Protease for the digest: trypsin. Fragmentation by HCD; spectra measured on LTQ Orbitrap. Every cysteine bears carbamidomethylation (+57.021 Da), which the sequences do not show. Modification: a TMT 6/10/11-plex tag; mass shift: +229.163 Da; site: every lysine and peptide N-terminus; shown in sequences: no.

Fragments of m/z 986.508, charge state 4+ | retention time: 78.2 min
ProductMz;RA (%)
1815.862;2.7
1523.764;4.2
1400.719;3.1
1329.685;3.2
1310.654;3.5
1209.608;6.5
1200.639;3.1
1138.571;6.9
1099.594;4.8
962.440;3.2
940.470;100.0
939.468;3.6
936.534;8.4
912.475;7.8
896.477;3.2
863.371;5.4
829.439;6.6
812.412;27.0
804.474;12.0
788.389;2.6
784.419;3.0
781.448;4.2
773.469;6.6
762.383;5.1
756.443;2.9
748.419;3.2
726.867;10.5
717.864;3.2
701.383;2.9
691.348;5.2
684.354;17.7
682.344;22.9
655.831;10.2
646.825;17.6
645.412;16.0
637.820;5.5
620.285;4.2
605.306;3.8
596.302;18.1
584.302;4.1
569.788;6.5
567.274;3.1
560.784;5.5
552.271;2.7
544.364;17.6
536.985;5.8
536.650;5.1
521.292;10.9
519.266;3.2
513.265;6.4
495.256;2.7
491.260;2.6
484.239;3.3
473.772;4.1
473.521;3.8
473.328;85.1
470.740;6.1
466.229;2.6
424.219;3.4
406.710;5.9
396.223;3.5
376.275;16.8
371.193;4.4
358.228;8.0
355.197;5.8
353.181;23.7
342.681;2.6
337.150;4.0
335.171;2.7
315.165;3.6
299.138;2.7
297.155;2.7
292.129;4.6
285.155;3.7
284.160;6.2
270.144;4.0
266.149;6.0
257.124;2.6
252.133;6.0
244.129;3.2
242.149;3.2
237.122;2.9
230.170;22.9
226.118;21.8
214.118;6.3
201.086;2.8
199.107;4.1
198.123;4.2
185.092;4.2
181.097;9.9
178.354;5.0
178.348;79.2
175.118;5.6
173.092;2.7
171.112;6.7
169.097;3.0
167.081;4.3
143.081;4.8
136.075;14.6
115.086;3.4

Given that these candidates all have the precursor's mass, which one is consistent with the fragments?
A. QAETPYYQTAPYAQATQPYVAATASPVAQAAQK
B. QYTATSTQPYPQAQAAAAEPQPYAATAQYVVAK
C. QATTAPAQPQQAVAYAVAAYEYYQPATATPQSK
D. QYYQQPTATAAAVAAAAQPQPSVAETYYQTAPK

Choice D, QYYQQPTATAAAVAAAAQPQPSVAETYYQTAPK.

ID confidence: 99%
Ions assigned:
- 115.086: internal-AA-CO
- 136.075: imm Y
- 143.081: internal-AA
- 167.081: internal-PS-H2O
- 169.097: internal-AP
- 171.112: internal-AV
- 173.092: internal-TA
- 181.097: internal-PT-H2O
- 185.092: internal-PS
- 198.123: internal-QP-CO
- 199.107: internal-PT
- 201.086: internal-AE
- 214.118: internal-AAA
- 226.118: internal-QP
- 230.170: cleaved tag
- 242.149: internal-AAV
- 244.129: internal-ATA
- 252.133: internal-PTA-H2O
- 257.124: internal-QQ
- 266.149: internal-PSV-H2O
- 270.144: internal-PTA
- 284.160: internal-PSV
- 285.155: internal-AAAA
- 292.129: internal-YQ
- 297.155: internal-AQP
- 315.165: internal-ATAA
- 355.197: internal-PSVA
- 358.228: b1
- 371.193: internal-PTAT
- 376.275: y1
- 473.328: y2
- 484.239: internal-PSVAE
- 513.265: internal-PTATAA
- 521.292: b2
- 544.364: y3
- 645.412: y4
- 684.354: b3
- 756.443: y5-NH3
- 773.469: y5
- 784.419: a4
- 812.412: b4
- 912.475: a5
- 936.534: y6
- 940.470: b5
- 1099.594: y7
- 1138.571: b7
- 1200.639: y8
- 1209.608: b8
- 1310.654: b9
- 1329.685: y9
- 1400.719: y10
- 1523.764: b12